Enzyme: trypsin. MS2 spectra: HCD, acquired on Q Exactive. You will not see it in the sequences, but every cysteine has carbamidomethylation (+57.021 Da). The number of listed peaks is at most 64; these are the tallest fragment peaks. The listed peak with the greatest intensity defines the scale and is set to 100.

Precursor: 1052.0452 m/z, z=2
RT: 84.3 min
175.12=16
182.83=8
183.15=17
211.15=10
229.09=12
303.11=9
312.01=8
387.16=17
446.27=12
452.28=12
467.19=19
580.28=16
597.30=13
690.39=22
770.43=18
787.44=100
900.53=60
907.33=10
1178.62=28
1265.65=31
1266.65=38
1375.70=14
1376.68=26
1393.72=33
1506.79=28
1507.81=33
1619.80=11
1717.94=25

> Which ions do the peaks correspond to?
175.12 = y1, 446.27 = y4, 690.39 = y6, 787.44 = y7, 900.53 = y8, 1178.62 = y10, 1265.65 = y11, 1393.72 = y12, 1506.79 = y13, 387.16 = b4, 597.30 = b6, 770.43 = y7-17, 1375.70 = y12-18, 1376.68 = y12-17, 467.19 = b5-17, 580.28 = b6-17, 183.15 = int(PL-28), 211.15 = int(PL), 229.09 = int(NN), 1266.65 = y11 isotope

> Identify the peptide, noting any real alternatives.
1. SANNPLLQSYDLPPFSAIR (99%)